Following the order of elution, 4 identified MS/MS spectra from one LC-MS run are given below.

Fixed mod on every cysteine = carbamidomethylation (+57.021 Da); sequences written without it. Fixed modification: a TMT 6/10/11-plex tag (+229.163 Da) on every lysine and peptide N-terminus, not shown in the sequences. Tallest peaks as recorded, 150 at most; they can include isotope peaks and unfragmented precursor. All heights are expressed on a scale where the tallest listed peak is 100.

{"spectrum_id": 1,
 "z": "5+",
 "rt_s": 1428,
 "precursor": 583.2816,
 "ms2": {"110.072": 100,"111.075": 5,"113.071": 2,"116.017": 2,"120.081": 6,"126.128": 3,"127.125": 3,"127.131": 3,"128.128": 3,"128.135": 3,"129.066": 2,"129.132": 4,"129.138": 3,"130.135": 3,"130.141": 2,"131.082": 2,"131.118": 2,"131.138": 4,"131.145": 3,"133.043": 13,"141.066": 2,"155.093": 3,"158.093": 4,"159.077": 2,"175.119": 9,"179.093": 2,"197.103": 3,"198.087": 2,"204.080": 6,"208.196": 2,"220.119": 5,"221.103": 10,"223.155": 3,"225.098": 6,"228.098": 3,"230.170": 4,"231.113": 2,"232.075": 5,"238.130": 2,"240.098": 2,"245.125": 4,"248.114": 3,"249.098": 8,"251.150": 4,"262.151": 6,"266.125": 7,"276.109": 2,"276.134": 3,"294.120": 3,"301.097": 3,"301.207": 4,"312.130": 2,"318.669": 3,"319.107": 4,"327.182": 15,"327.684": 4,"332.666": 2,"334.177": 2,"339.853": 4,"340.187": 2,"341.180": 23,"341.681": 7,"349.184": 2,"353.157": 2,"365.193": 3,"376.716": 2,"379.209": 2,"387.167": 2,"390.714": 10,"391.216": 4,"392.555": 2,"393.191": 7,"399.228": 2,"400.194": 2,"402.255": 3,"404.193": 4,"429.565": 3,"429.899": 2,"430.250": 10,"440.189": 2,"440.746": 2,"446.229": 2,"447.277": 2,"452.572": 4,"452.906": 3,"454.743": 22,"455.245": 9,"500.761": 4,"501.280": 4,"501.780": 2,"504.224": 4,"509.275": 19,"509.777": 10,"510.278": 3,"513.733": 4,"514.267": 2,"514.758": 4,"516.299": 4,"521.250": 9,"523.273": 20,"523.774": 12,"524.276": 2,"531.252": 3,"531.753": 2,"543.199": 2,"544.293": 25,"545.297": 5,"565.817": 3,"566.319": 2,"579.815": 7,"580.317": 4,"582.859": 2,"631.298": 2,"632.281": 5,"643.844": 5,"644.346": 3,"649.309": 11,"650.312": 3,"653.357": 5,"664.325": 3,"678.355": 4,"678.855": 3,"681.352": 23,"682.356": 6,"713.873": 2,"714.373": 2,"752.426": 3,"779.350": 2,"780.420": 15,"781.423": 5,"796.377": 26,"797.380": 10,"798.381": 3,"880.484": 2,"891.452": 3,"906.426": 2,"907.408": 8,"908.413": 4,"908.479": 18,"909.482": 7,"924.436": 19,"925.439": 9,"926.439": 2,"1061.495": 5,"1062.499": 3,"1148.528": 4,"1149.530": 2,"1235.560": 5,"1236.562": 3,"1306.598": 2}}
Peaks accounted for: y1 +R 175.119 | y2 +S 262.151 | y3 +M 393.191 | y4 +Q 521.250 | y5 +Q 649.309 | y6 +F 796.377 | y7 +Q 924.436 | y8 +H 1061.495 | y8^2 531.252 | y9 +S 1148.528 | y10 +S 1235.560 | y11 +A 1306.598 | b1 +A 301.207 | b2 +E 430.250 | b3 +N 544.293 | b4 +H 681.352 | b4^2 341.180 | b5 +V 780.420 | b5^2 390.714 | b6 +Q 908.479 | b6^2 454.743 | b7^2 +H 523.273 | b7^3 349.184 | b8^2 +L 579.815 | b9^2 +Q 643.844 | b9^3 429.565 | y1-NH3 158.093 | y2-NH3 245.125 | y4-NH3 504.224 | y5-H2O 631.298 | y5-NH3 632.281 | y6-NH3 779.350 | y7-H2O 906.426 | y7-NH3 907.408 | b4-NH3 664.325 | b4-NH3^2 332.666 | b6-NH3 891.452 | b6-NH3^2 446.229 | b7-H2O^2 514.267 | b7-NH3^2 514.758 | b10-H2O^2 678.355 | b11-H2O^2 713.873 | a2 402.255 | a3 516.299 | a4 653.357 | a5 752.426 | a6 880.484 | SA-CO internal 131.082 | SA-H2O internal 141.066 | SA internal 159.077 | SH-CO internal 197.103 | AC-CO internal 204.080 | HL-CO internal 223.155 | SH internal 225.098 | AC internal 232.075 | QH-CO internal 238.130 | HL internal 251.150 | QH internal 266.125 | QF internal 276.134 | SSH-H2O internal 294.120 | SAC-H2O internal 301.097 | SSH internal 312.130 | SAC internal 319.107 | SHQ internal 353.157 | HVQ internal 365.193 | QHL internal 379.209 | QFQ internal 404.193 | SSHQ internal 440.189 | H immonium 110.072 | F immonium 120.081 | C(cam) immonium 133.043 | whole tag 230.170 | reporter ion 126.128 | reporter ion 127.125 | reporter ion 127.131 | reporter ion 128.128 | reporter ion 128.135 | reporter ion 129.132 | reporter ion 129.138 | reporter ion 130.135 | reporter ion 130.141 | reporter ion 131.138 | reporter ion 131.145 | H immonium M+1 111.075 | b4^2 M+1 341.681 | b5^2 M+1 391.216 | b9^3 M+1 429.899 | b6^2 M+1 455.245 | b7^2 M+1 523.774 | b7^2 M+2 524.276 | y8^2 M+1 531.753 | b3 M+1 545.297 | b8^2 M+1 580.317 | b9^2 M+1 644.346 | y5 M+1 650.312 | b10-H2O^2 M+1 678.855 | b4 M+1 682.356 | b11-H2O^2 M+1 714.373 | b5 M+1 781.423 | y6 M+1 797.380 | y6 M+2 798.381 | y7-NH3 M+1 908.413 | b6 M+1 909.482 | y7 M+1 925.439 | y7 M+2 926.439 | y8 M+1 1062.499 | y9 M+1 1149.530 | y10 M+1 1236.562
Best match: AENHVQHLQSACASSHQFQQMSR isolated at M+2, 0.99

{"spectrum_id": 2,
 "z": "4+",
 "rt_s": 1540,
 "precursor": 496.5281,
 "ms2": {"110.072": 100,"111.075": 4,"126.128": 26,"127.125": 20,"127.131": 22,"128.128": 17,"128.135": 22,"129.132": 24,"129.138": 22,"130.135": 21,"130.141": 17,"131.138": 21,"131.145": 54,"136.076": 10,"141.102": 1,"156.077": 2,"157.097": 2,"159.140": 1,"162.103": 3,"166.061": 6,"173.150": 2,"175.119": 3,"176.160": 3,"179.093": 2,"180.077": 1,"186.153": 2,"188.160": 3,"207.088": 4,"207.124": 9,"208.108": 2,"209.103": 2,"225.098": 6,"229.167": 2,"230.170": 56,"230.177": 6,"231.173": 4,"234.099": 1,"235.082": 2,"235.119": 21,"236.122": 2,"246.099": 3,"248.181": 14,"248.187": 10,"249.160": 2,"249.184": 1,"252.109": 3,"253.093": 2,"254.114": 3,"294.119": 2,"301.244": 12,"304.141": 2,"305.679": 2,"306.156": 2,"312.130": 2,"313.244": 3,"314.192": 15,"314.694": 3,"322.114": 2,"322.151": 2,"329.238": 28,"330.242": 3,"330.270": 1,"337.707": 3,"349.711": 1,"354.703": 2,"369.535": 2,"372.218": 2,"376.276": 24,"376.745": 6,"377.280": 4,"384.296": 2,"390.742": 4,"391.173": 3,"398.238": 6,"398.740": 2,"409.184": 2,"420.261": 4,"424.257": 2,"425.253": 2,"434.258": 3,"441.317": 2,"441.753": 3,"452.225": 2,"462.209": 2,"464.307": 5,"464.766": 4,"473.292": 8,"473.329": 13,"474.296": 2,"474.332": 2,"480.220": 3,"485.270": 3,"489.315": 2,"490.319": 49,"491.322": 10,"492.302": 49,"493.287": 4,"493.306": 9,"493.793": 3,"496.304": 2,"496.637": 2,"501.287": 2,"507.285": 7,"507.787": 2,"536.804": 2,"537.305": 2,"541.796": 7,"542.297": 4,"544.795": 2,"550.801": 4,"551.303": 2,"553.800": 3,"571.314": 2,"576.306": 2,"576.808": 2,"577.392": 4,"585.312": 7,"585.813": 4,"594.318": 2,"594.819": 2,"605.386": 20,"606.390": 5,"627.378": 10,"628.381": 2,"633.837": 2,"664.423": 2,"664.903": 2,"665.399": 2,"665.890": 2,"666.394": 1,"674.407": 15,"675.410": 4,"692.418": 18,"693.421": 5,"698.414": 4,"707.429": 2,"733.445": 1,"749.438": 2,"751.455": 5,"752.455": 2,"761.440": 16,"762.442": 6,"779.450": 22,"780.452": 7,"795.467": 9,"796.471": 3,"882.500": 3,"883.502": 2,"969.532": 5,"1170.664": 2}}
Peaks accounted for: y1 +K 376.276 | y2 +N 490.319 | y3 +H 627.378 | y3^2 314.192 | y4 +A 698.414 | y4^2 349.711 | y5 +P 795.467 | y5^2 398.238 | y6 +S 882.500 | y6^2 441.753 | y7 +S 969.532 | y7^2 485.270 | y8^2 +H 553.800 | y8^3 369.535 | b1 +V 329.238 | b2 +Y 492.302 | b3 +I 605.386 | b4 +S 692.418 | b5 +S 779.450 | b7^2 +PH 507.285 | b8^2 +S 550.801 | b9^2 +S 594.318 | y2-NH3 473.292 | y3-NH3^2 305.679 | y8-H2O^2 544.795 | b4-H2O 674.407 | b5-H2O 761.440 | b8-H2O^2 541.796 | b9-H2O^2 585.312 | b10-H2O^2 633.837 | a1 301.244 | a2 464.307 | a3 577.392 | a4 664.423 | a5 751.455 | HS-H2O internal 207.088 | PH-CO internal 207.124 | AH internal 209.103 | HS internal 225.098 | PH internal 235.119 | HN internal 252.109 | HSS-H2O internal 294.119 | SPH-H2O internal 304.141 | PAH internal 306.156 | HSS internal 312.130 | SPH internal 322.151 | SSPH internal 409.184 | H immonium 110.072 | Y immonium 136.076 | whole tag 230.170 | reporter ion 126.128 | reporter ion 127.125 | reporter ion 127.131 | reporter ion 128.128 | reporter ion 128.135 | reporter ion 129.132 | reporter ion 129.138 | reporter ion 130.135 | reporter ion 130.141 | reporter ion 131.138 | reporter ion 131.145 | H immonium M+1 111.075 | whole tag M+1 231.173 | PH internal M+1 236.122 | y3^2 M+1 314.694 | b1 M+1 330.242 | y1 M+1 377.280 | y5^2 M+1 398.740 | y2-NH3 M+1 474.296 | y2 M+1 491.322 | b2 M+1 493.306 | b7^2 M+1 507.787 | b8-H2O^2 M+1 542.297 | b8^2 M+1 551.303 | b9-H2O^2 M+1 585.813 | b9^2 M+1 594.819 | b3 M+1 606.390 | y3 M+1 628.381 | b4-H2O M+1 675.410 | b4 M+1 693.421 | a5 M+1 752.455 | b5-H2O M+1 762.442 | b5 M+1 780.452 | y5 M+1 796.471 | y6 M+1 883.502
Best match: VYISSPHSSPAHNK isolated at M+1, 0.99

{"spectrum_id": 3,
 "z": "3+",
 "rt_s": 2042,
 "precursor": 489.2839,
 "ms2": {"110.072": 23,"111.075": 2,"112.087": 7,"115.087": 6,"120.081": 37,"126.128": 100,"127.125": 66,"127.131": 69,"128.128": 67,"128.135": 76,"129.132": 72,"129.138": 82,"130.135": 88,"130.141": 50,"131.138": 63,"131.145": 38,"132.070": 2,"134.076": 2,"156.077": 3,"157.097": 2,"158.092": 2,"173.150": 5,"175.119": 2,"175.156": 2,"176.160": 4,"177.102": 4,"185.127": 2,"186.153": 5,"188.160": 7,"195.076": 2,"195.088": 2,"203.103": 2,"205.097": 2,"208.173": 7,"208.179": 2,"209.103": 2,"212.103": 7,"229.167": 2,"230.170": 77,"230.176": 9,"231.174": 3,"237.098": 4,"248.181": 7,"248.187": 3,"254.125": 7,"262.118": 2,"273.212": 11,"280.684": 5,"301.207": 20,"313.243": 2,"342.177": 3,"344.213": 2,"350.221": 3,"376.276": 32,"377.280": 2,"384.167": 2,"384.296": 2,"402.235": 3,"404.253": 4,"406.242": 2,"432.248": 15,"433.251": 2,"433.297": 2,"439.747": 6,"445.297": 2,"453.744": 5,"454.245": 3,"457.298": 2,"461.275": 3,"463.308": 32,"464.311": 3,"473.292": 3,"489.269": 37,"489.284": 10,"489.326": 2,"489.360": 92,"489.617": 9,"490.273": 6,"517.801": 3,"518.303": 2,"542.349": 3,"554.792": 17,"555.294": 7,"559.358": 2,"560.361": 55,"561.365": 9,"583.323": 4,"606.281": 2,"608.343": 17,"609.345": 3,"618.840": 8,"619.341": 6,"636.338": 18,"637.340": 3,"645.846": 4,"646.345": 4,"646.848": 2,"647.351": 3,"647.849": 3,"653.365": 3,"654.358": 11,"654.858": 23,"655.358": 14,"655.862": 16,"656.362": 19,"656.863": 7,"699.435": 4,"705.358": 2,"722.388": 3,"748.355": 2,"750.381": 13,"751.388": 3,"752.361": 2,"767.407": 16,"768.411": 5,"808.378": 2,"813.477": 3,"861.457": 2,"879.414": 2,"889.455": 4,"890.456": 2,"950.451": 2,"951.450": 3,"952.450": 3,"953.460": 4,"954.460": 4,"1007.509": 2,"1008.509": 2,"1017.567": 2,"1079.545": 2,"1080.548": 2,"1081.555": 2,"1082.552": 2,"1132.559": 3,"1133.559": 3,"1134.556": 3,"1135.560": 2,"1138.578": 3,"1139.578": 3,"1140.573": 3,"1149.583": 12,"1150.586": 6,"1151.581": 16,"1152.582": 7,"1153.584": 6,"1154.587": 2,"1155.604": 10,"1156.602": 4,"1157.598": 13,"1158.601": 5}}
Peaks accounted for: y1 +K 376.276 | y2 +S 463.308 | y3 +P 560.361 | y3^2 280.684 | y7^2 517.801 | y8^2 +M 583.323 | b1 +A 301.207 | b2 +M 432.248 | b4 +GF 636.338 | b5 +N 750.381 | b6^2 +R 453.744 | y2-H2O 445.297 | y3-H2O 542.349 | y4-NH3 699.435 | y4-NH3^2 350.221 | y5-NH3 813.477 | y7-NH3 1017.567 | b6-NH3 889.455 | a1 273.212 | a2 404.253 | a3 461.275 | a4 608.343 | a5 722.388 | prec^3 489.284 | R-NH3 immonium 112.087 | F immonium 120.081 | whole tag 230.170 | reporter ion 126.128 | reporter ion 127.125 | reporter ion 127.131 | reporter ion 128.128 | reporter ion 128.135 | reporter ion 129.132 | reporter ion 129.138 | reporter ion 130.135 | reporter ion 130.141 | reporter ion 131.138 | reporter ion 131.145 | whole tag M+1 231.174 | y1 M+1 377.280 | b2 M+1 433.251 | b6^2 M+1 454.245 | y2 M+1 464.311 | prec^3 M+1 489.617 | y7^2 M+1 518.303 | y3 M+1 561.365 | a4 M+1 609.345 | b4 M+1 637.340 | b5 M+1 751.388 | b6-NH3 M+1 890.456
Best match: AMGFNRPSK, 0.99

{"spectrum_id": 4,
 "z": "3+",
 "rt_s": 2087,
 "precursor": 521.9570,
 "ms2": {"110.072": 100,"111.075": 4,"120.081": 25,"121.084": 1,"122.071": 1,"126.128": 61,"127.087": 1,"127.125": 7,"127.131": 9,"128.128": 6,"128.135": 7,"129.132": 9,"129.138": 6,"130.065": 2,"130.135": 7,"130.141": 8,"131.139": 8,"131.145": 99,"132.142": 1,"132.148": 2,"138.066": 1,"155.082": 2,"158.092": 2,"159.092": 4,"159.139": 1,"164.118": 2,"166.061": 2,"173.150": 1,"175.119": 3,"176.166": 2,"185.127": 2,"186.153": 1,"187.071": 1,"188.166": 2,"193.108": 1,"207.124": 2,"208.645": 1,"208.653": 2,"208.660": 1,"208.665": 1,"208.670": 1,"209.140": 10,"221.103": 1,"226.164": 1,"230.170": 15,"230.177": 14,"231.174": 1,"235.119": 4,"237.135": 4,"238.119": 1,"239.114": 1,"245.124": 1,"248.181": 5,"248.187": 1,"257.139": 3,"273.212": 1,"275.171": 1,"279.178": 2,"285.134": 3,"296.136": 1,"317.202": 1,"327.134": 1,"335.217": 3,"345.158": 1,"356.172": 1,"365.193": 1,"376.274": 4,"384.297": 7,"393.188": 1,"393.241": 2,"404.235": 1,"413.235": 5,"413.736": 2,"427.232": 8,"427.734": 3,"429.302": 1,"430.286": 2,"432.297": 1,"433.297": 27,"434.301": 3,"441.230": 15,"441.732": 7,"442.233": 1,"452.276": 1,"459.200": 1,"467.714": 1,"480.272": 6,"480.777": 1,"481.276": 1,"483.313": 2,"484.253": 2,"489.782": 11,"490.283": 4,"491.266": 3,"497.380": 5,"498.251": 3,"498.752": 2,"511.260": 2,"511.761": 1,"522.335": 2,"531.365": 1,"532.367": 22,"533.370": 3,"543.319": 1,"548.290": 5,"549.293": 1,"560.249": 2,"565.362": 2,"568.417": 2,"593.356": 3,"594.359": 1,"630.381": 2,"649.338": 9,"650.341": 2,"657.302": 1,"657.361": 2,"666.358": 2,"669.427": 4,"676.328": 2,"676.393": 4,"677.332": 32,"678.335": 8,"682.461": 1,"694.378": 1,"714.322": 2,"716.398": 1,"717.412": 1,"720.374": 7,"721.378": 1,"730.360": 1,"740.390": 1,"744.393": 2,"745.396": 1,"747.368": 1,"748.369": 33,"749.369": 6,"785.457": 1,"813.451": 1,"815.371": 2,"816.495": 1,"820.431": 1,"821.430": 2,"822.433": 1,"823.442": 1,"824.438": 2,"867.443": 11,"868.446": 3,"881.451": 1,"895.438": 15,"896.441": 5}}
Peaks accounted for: y1 +K 376.274 | y2 +G 433.297 | y3 +V 532.367 | y4 +H 669.427 | y4^2 335.217 | y5 +F 816.495 | b1 +S 317.202 | b2 +S 404.235 | b3 +S 491.266 | b4 +G 548.290 | b5 +E 677.332 | b6 +A 748.369 | b7 +F 895.438 | b6-H2O 730.360 | a5 649.338 | a6 720.374 | a7 867.443 | GE internal 187.071 | HV-CO internal 209.140 | HV internal 237.135 | FH-CO internal 257.139 | FH internal 285.134 | AFH internal 356.172 | H immonium 110.072 | F immonium 120.081 | whole tag 230.170 | reporter ion 126.128 | reporter ion 127.125 | reporter ion 127.131 | reporter ion 128.128 | reporter ion 128.135 | reporter ion 129.132 | reporter ion 129.138 | reporter ion 130.135 | reporter ion 130.141 | reporter ion 131.139 | reporter ion 131.145 | H immonium M+1 111.075 | F immonium M+1 121.084 | reporter ion M+1 132.142 | reporter ion M+1 132.148 | whole tag M+1 231.174 | y2 M+1 434.301 | y3 M+1 533.370 | b4 M+1 549.293 | a5 M+1 650.341 | b5 M+1 678.335 | a6 M+1 721.378 | b6 M+1 749.369 | a7 M+1 868.446 | b7 M+1 896.441
Best match: SSSGEAFHVGK, 0.99

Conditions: Species: Homo sapiens. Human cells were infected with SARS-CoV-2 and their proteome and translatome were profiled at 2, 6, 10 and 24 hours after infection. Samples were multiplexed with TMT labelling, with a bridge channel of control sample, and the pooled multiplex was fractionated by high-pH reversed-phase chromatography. Conditions of this sample: run type: fraction series; material: cells; fraction: 8. Digested with trypsin. Instrument: Q Exactive HF; fragmentation: HCD.